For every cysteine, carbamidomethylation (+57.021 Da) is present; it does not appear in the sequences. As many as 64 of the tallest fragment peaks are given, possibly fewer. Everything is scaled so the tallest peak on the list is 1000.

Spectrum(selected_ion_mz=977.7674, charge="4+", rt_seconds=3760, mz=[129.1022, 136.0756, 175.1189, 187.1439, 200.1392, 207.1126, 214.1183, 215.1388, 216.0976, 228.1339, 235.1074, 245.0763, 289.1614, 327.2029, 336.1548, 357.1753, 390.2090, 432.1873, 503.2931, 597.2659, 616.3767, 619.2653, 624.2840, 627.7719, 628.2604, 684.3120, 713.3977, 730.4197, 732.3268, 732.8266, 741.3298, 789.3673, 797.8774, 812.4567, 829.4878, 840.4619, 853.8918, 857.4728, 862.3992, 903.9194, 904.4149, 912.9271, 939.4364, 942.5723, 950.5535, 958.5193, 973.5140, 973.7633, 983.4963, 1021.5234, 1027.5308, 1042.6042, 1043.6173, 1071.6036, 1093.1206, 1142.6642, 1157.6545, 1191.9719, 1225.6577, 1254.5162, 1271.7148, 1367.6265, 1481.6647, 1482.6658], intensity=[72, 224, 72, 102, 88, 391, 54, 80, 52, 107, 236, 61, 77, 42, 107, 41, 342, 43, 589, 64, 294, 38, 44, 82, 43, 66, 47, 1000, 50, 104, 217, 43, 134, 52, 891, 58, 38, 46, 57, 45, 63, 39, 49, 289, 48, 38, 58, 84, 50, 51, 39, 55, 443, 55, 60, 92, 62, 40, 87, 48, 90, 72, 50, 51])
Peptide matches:
1. AYTNFDAERDALNIETAIKTKGVDEVTIVNILTNR (confidence 99%)
Modifications: none; Mass error: +2.0 ppm; Backbone bonds with an ion: 19 of 34; Protein's organism: Homo sapiens; Order taken from the database: A1-Y2, N4-F5, D6-A11, A17-I18, K19-V26
Fragment matches:
175.1189 y1
289.1614 y2
390.2090 y3
503.2931 y4
616.3767 y5
730.4197 y6
829.4878 y7
942.5723 y8
1043.6173 y9
950.5535 y17 2+
1042.6042 y19 2+
1093.1206 y20 2+
1157.6545 y21 2+
235.1074 b2
336.1548 b3
597.2659 b5
627.7719 b11 2+
1367.6265 b12
684.3120 b12 2+
1481.6647 b13
741.3298 b13 2+
797.8774 b14 2+
862.3992 b15 2+
912.9271 b16 2+
713.3977 y6-NH3
812.4567 y7-NH3
432.1873 b4-H2O
732.3268 b13-H2O 2+
732.8266 b13-NH3 2+
789.3673 b14-NH3 2+
853.8918 b15-NH3 2+
903.9194 b16-H2O 2+
904.4149 b16-NH3 2+
939.4364 b17-H2O 2+
207.1126 a2
973.5140 p-NH3 4+
187.1439 internal TI-CO
200.1392 internal LN-CO
214.1183 internal VN
215.1388 internal TI
216.0976 internal TN
228.1339 internal LN
245.0763 internal DE
327.2029 internal IVN
357.1753 internal NIE
136.0756 imm(Y)
973.7633 p-NH3 4+ 13C
1482.6658 b13 13C

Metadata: Species: Homo sapiens. The digestion used trypsin. Spectra were acquired by HCD fragmentation.